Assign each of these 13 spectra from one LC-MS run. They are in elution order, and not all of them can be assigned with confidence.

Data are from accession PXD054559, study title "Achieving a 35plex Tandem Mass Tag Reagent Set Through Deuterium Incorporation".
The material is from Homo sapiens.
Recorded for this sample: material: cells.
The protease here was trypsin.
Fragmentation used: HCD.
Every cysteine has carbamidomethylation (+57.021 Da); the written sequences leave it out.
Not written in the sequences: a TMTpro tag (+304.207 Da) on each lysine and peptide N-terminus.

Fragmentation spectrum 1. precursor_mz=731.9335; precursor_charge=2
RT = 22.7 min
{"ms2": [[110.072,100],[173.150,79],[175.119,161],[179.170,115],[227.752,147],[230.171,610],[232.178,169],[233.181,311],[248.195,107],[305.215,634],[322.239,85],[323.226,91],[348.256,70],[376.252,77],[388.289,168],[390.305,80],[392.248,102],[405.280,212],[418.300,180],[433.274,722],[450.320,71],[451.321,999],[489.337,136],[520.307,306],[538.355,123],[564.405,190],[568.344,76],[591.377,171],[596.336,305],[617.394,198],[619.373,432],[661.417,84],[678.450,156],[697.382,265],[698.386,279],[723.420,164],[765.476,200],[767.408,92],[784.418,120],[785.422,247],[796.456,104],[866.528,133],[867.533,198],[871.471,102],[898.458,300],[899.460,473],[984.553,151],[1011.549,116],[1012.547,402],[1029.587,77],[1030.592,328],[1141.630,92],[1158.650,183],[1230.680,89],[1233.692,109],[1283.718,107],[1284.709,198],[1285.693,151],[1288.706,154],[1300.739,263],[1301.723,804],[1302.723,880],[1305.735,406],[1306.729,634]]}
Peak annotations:
y1: 451.321
y2: 564.405
y3: 678.450
y4: 765.476
y5: 866.528
y6: 1029.587
b1: 433.274
b2: 596.336
b3: 697.382
b4: 784.418
b5: 898.458
b6: 1011.549
y3-17: 661.417
a1: 405.280
a2: 568.344
tag ion: 305.215
b3 isotope: 698.386
b4 isotope: 785.422
y5 isotope: 867.533
b5 isotope: 899.460
b6 isotope: 1012.547
y6 isotope: 1030.592
Possible peptides:
1) QYTSNIK as its M+1 isotope	almost certain, 99%

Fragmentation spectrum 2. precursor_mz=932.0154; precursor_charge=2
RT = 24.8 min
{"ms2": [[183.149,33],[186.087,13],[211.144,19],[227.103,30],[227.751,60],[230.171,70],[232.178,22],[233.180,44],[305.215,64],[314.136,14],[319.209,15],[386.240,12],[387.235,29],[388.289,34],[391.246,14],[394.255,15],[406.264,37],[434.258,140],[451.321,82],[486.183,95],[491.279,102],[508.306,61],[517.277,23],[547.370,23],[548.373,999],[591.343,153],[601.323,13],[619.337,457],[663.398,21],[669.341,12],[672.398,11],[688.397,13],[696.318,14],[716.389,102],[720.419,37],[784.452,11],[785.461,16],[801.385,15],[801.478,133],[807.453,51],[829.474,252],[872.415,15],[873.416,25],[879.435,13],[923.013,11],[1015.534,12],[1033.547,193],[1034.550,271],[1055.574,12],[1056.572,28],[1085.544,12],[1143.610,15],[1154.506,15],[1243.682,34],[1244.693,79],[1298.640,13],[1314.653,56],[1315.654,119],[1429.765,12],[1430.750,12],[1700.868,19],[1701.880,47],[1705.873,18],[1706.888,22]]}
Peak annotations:
y1: 451.321
y2: 548.373
y3: 663.398
y4: 720.419
y5: 807.453
y7: 1033.547
y7^2+: 517.277
y9: 1243.682
b1: 434.258
b2: 491.279
b3: 619.337
b4: 716.389
b5: 829.474
b7: 1055.574
b10: 1314.653
y7-18: 1015.534
b3-18: 601.323
a1: 406.264
a3: 591.343
a4: 688.397
a5: 801.478
internal PI-28: 183.149
internal GQ: 186.087
internal PI: 211.144
internal PE: 227.103
internal PES: 314.136
internal PESGD: 486.183
tag ion: 305.215
y7 isotope: 1034.550
b7 isotope: 1056.572
y9 isotope: 1244.693
b10 isotope: 1315.654
Possible peptides:
1) EGQPIPESGDPK as its M+1 isotope	almost certain, 99%

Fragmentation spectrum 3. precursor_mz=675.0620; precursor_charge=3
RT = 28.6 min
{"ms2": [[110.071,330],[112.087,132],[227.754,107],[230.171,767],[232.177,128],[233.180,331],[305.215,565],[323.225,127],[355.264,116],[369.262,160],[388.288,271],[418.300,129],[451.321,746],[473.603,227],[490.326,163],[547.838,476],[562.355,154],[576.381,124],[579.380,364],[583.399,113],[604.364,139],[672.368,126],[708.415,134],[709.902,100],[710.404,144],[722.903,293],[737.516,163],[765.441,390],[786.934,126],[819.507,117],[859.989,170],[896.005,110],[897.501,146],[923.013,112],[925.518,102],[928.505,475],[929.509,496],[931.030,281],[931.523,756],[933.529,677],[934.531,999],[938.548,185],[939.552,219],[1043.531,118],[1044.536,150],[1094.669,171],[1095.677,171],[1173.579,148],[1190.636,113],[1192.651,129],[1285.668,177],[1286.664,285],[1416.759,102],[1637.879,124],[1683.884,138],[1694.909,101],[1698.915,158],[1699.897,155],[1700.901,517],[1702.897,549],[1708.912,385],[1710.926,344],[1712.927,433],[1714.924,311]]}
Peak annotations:
y1: 451.321
y2: 579.380
y3: 708.415
y4: 765.441
y5: 928.505
y6: 1043.531
y8: 1285.668
b1: 737.516
b1^2+: 369.262
b3^2+: 490.326
b4: 1094.669
b4^2+: 547.838
y2-17: 562.355
tag ion: 305.215
y5 isotope: 929.509
y6 isotope: 1044.536
b4 isotope: 1095.677
y8 isotope: 1286.664
Possible peptides:
1) KLEDYGEQK as its M+1 isotope	almost certain, 99%

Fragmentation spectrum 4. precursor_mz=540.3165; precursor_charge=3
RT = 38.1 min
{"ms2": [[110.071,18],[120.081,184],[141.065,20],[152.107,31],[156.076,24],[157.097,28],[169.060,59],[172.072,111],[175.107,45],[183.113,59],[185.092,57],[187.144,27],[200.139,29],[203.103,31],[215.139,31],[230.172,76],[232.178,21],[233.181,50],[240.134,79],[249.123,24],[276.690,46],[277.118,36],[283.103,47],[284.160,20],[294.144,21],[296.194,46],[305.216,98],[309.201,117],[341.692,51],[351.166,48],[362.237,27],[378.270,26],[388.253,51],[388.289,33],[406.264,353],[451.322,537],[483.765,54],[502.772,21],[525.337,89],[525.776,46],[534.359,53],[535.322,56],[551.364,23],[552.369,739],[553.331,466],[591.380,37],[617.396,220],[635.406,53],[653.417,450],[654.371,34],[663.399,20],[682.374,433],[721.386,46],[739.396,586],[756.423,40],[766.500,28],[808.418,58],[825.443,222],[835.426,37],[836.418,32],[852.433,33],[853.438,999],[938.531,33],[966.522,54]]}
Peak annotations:
y1: 451.322
y2: 552.369
y2^2+: 276.690
y3: 653.417
y4: 766.500
b1: 406.264
b2: 553.331
b3: 682.374
b4: 739.396
b5: 853.438
b6: 966.522
y2-18: 534.359
y3-18: 635.406
b2-18: 535.322
b4-18: 721.386
b5-18: 835.426
b5-17: 836.418
a1: 378.270
a2: 525.337
a5: 825.443
a6: 938.531
internal GN: 172.072
internal TT-28: 175.107
internal TT-18: 185.092
internal LT-28: 187.144
internal TT: 203.103
internal LT: 215.139
internal FE-28: 249.123
internal FE: 277.118
F immonium: 120.081
tag ion: 305.216
Possible peptides:
1) TFEGNLTTK	almost certain, 99%

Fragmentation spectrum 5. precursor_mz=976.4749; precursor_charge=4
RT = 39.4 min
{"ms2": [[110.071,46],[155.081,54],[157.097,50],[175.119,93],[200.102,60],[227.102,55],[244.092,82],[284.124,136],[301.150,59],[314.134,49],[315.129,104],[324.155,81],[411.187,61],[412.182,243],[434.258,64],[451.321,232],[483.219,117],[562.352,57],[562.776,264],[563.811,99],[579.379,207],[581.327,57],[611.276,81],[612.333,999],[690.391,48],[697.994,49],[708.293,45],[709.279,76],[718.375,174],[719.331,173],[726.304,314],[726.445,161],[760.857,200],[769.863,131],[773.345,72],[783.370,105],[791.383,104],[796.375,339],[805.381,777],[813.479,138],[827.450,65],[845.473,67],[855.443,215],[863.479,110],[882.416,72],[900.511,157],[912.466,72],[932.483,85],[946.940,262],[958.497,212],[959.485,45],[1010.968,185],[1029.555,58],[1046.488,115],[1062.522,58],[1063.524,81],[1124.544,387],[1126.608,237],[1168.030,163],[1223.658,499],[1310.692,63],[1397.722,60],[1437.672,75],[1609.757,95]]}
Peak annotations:
y1: 451.321
y2: 579.379
y3: 726.445
y4: 813.479
y5: 900.511
y6: 1029.555
y7: 1126.608
y7^2+: 563.811
y8: 1223.658
y8^2+: 612.333
y9: 1310.692
y10: 1397.722
b1: 434.258
b2: 581.327
b4: 855.443
b5: 912.466
b7: 1124.544
b7^2+: 562.776
b10: 1437.672
b11^2+: 769.863
b12: 1609.757
b12^2+: 805.381
b14^2+: 882.416
b15^2+: 946.940
b16^2+: 1010.968
b17^2+: 1046.488
b17^3+: 697.994
b19^2+: 1168.030
y2-17: 562.352
b11-18^2+: 760.857
b12-18^2+: 796.375
a3: 690.391
a4: 827.450
internal GP: 155.081
internal QA: 200.102
internal PE: 227.102
internal QD: 244.092
internal PGE: 284.124
internal DPT: 314.134
internal GEQ: 315.129
internal PPE: 324.155
internal PDPT: 411.187
internal PGEQ: 412.182
internal PGEQA: 483.219
internal PGEQAQ: 611.276
H immonium: 110.071
Possible peptides:
1) EFHHGPDPTDTAPGEQAQDVASSPPESSFQK as its M+1 isotope	almost certain, 99%

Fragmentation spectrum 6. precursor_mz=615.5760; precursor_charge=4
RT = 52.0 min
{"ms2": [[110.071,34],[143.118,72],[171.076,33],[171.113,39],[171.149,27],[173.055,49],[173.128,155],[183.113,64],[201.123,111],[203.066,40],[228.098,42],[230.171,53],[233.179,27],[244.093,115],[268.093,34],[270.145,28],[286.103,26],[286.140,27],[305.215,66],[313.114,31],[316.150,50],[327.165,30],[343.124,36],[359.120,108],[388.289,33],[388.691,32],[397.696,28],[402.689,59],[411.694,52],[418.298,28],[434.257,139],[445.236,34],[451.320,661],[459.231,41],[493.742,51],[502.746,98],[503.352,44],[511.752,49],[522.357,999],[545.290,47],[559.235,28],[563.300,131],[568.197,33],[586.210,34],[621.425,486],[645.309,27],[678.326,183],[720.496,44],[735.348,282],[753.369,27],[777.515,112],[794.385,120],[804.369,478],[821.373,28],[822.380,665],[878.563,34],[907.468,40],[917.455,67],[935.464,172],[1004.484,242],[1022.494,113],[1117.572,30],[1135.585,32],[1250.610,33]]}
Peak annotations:
y1: 451.320
y2: 522.357
y3: 621.425
y4: 720.496
y5: 777.515
y6: 878.563
b1: 434.257
b2: 563.300
b3: 678.326
b4: 735.348
b5: 822.380
b6: 935.464
b7: 1022.494
b8: 1135.585
b9: 1250.610
b2-18: 545.290
b5-18: 804.369
b6-18: 917.455
b7-18: 1004.484
b8-18: 1117.572
a5: 794.385
a6: 907.468
internal VA-28: 143.118
internal VA: 171.113
internal DG: 173.055
internal SL-28: 173.128
internal SL-18: 183.113
internal SL: 201.123
internal DS: 203.066
internal DGA: 244.093
internal LDG: 286.140
internal SLD: 316.150
internal DGAD: 359.120
tag ion: 305.215
Possible peptides:
1) EEDGSLSLDGADSTGVVAK as its M+1 isotope	almost certain, 99%

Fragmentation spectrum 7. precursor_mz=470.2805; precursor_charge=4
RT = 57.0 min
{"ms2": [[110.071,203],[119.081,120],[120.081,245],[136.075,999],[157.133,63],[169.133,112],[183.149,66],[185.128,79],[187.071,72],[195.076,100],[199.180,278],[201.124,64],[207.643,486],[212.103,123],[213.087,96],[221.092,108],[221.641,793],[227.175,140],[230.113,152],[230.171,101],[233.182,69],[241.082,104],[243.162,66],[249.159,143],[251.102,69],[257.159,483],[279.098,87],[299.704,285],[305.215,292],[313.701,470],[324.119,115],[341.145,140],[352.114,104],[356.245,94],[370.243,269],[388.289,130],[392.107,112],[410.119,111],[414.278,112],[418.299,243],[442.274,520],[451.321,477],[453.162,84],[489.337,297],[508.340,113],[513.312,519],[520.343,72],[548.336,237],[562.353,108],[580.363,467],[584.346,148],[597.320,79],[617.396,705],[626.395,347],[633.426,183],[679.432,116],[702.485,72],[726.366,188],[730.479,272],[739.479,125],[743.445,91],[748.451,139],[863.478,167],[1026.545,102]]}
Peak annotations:
y1: 451.321
y2: 520.343
y3: 633.426
y4: 748.451
y5: 863.478
y6: 1026.545
b1: 442.274
b1^2+: 221.641
b2: 513.312
b2^2+: 257.159
b3: 626.395
b3^2+: 313.701
b4: 739.479
b4^2+: 370.243
a1: 414.278
internal AL-28: 157.133
internal AL: 185.128
internal LI-28: 199.180
internal LI: 227.175
internal YD-28: 251.102
internal YD: 279.098
H immonium: 110.071
Y immonium: 136.075
tag ion: 305.215
Possible peptides:
1) HALIIYDDLS(-h2o)K	highly likely, 85%

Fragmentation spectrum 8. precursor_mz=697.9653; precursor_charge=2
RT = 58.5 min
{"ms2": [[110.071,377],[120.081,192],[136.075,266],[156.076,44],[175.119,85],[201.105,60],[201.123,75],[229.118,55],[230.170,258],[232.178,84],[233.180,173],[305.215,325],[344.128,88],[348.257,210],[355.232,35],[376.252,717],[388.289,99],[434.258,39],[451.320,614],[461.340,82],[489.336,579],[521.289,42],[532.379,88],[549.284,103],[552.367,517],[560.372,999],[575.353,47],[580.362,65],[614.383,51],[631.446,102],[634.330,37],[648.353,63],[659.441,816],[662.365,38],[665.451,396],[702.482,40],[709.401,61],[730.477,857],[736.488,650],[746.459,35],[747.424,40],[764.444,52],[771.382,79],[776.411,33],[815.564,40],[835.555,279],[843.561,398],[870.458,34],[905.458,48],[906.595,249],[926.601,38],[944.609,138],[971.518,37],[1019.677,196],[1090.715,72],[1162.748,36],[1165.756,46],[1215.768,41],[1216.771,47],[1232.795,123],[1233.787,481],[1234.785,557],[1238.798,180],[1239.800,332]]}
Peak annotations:
y1: 451.320
y2: 552.367
y3: 665.451
y4: 736.488
y5: 835.555
y6: 906.595
y7: 1019.677
b1: 376.252
b2: 489.336
b3: 560.372
b4: 659.441
b5: 730.477
b6: 843.561
b7: 944.609
b7-18: 926.601
a1: 348.257
a2: 461.340
a3: 532.379
a4: 631.446
a5: 702.482
a6: 815.564
internal LAVA: 355.232
tag ion: 305.215
Possible peptides:
1) ALAVALTK	almost certain, 99%

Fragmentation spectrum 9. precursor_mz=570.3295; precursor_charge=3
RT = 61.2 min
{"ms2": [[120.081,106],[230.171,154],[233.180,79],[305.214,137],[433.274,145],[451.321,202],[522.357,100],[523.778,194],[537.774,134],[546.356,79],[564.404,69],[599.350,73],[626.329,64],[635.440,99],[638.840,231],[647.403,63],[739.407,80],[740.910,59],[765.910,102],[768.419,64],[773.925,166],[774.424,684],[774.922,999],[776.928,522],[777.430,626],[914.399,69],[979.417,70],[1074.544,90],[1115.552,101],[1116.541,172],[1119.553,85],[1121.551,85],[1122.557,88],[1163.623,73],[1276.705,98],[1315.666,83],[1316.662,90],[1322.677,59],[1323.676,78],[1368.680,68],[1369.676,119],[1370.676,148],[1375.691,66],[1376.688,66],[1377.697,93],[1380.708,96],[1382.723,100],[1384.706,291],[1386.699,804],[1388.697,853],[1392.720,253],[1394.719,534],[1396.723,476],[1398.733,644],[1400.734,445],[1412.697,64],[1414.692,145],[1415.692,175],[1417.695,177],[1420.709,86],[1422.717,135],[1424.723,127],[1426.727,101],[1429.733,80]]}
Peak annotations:
y1: 451.321
y2: 522.357
y3: 635.440
y7: 1163.623
y8: 1276.705
b1: 433.274
b2: 546.356
b3: 647.403
b6: 1074.544
F immonium: 120.081
tag ion: 305.214
Possible peptides:
1) QLTFEEIAK and a sodium ion in place of a proton (+21.982 Da), position not fixed by the fragments	about even, 40%

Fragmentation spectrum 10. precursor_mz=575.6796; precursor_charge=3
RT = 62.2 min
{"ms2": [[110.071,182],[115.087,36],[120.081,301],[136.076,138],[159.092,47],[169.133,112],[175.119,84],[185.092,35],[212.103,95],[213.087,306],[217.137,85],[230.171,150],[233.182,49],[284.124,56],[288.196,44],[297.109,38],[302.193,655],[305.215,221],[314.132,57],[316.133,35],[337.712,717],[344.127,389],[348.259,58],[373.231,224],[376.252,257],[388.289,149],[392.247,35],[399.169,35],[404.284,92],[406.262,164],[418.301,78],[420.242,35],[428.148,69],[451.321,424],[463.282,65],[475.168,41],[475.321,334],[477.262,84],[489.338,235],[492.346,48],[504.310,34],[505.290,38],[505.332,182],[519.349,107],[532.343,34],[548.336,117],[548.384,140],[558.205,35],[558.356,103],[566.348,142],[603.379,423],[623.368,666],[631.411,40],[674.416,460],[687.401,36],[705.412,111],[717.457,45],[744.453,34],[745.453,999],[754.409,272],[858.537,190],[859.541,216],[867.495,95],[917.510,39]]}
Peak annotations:
y1: 451.321
y2: 566.348
y3: 623.368
y4: 754.409
y5: 867.495
b1: 376.252
b2: 475.321
b3: 603.379
b4: 674.416
b5: 745.453
b6: 858.537
y2-18: 548.336
a1: 348.259
a5: 717.457
tag ion: 305.215
Possible peptides:
1) AVQAAILMGDK	almost certain, 99%

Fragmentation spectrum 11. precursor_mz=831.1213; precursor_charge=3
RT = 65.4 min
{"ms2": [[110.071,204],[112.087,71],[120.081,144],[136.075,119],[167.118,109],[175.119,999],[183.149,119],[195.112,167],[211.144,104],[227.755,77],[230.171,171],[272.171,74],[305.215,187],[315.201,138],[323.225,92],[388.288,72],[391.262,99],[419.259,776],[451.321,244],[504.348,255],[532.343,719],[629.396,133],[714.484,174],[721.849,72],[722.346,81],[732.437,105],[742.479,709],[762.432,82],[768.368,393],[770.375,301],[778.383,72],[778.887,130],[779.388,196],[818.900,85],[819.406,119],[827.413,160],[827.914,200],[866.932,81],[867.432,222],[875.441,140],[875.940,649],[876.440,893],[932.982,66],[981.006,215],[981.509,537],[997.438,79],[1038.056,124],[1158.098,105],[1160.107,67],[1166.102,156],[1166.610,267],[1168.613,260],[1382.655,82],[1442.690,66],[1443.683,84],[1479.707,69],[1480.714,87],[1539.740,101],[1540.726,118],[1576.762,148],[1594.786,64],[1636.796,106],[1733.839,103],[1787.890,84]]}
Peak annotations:
y1: 175.119
y6: 768.368
y9: 997.438
y14^2+: 778.383
y16^2+: 875.441
b1: 419.259
b2: 532.343
b3: 629.396
b4: 742.479
y16-17^2+: 866.932
a1: 391.262
a2: 504.348
a4: 714.484
R-17 immonium: 112.087
Y immonium: 136.075
tag ion: 305.215
y14^2+ isotope: 778.887
y14^2+ 2nd isotope: 779.388
Possible peptides:
1) NLPLPPPPPPR(me)GGDLMAYDR	less likely, 35%

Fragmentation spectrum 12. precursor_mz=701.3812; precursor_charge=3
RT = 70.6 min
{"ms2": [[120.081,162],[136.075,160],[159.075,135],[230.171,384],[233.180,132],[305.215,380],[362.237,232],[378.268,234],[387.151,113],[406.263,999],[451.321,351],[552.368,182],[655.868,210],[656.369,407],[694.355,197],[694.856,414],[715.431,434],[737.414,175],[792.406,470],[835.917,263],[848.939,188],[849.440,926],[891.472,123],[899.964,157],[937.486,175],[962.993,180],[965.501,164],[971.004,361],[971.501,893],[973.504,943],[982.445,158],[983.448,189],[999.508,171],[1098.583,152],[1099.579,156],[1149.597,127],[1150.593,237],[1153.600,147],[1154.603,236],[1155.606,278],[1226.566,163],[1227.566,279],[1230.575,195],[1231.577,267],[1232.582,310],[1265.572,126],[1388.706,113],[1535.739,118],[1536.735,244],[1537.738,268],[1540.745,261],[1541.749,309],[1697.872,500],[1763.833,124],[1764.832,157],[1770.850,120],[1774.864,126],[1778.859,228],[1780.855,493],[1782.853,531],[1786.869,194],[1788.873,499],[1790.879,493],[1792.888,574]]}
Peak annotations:
y1: 451.321
y2: 552.368
y3: 715.431
y5: 999.508
y6: 1098.583
y8^2+: 655.868
y12^2+: 848.939
b1: 406.263
b5: 792.406
b6: 891.472
a1: 378.268
internal PSSD: 387.151
F immonium: 120.081
Y immonium: 136.075
tag ion: 305.215
y6 isotope: 1099.579
Possible peptides:
1) TPSSDVLVFDYTK plus a sodium ion in place of a proton (+21.982 Da), site not determined	highly likely, 90%

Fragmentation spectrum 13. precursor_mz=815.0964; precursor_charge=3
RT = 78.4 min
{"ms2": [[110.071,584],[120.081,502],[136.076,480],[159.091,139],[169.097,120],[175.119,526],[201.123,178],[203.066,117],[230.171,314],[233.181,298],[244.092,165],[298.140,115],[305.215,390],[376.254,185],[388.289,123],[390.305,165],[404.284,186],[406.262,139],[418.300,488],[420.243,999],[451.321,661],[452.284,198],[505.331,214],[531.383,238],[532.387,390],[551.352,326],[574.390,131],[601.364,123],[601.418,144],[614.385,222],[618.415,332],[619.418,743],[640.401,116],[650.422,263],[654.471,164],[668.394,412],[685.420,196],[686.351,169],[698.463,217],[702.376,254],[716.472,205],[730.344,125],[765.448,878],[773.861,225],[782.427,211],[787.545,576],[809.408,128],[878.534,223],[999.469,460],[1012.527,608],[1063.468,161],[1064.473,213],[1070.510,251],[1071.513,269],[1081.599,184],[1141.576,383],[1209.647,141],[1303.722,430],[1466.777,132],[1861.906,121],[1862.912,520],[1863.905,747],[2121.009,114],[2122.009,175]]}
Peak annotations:
y1: 451.321
y2: 614.385
y3: 685.420
y9: 1303.722
y10: 1466.777
y15^2+: 1012.527
b1: 420.243
b4: 702.376
y3-17: 668.394
F immonium: 120.081
Y immonium: 136.076
tag ion: 305.215
Possible peptides:
1) DPANFQYPAESVLAYK, carrying a sodium ion in place of a proton (+21.982 Da) at an undetermined site	about even, 40%